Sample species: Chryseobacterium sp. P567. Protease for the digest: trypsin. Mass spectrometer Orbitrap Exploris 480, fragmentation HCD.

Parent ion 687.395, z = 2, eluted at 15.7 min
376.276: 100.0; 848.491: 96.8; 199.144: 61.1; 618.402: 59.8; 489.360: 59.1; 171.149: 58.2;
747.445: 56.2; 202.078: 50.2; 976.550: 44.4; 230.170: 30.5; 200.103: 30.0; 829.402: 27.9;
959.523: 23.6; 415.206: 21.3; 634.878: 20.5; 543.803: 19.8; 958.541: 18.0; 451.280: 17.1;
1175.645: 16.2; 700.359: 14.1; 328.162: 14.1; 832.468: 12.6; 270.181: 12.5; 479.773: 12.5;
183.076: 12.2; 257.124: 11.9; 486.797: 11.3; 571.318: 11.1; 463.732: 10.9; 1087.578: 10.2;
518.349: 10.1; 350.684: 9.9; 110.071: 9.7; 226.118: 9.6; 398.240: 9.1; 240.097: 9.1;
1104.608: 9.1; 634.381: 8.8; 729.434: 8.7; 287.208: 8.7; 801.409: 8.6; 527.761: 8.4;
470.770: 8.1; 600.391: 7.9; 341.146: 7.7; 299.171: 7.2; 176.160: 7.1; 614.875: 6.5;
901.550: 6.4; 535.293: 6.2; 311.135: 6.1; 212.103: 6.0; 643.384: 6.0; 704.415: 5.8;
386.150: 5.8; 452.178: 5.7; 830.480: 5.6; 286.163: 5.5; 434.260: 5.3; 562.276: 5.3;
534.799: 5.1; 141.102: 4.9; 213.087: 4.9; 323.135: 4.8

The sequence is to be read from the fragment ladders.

The 2+ precursor at m/z 687.395 corresponds to a neutral mass of 1372.775 Da.

Take water plus a proton (19.018) as the start and read the y series from the C-terminus:
y1 376.276: +357.258 = K(+229.16)
y2 489.360: +113.084 = L/I
y3 618.402: +129.042 = E
y4 747.445: +129.043 = E
y5 848.491: +101.046 = T
y6 976.550: +128.059 = Q
y7 1104.608: +128.058 = Q
y8 1175.645: +71.037 = A
MH+ - last y ion: 198.14 = possibly V + V

b series, reading in from the N-terminus, initial value a proton (1.007):
b2 199.144: +198.137 = possibly V + V
b3 270.181: +71.037 = A
b4 398.240: +128.059 = Q

What the steps support is [198.137 Da]AQQTEELK[TMT6plex]; they leave the rest open. Read L as L or I.

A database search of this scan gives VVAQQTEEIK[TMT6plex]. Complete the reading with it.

VV weighs 198.137, for the gap of 198.137.
The peptide's calculated mass is 1372.776 Da.

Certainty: 0.99
Marked peaks:
a2: 171.149
b2: 199.144
int AQ: 200.103
whole tag: 230.170
int QQ: 257.124
b3: 270.181
int VAQ: 299.171
int AQQ: 328.162
y1: 376.276
b4: 398.240
y6-H2O++: 479.773
y2: 489.360
y7-H2O++: 543.803
y3-H2O: 600.391
y3: 618.402
y4-H2O: 729.434
y4: 747.445
y5-H2O: 830.480
y5: 848.491
y6-H2O: 958.541
y6-NH3: 959.523
y6: 976.550
y7-NH3: 1087.578
y7: 1104.608
y8: 1175.645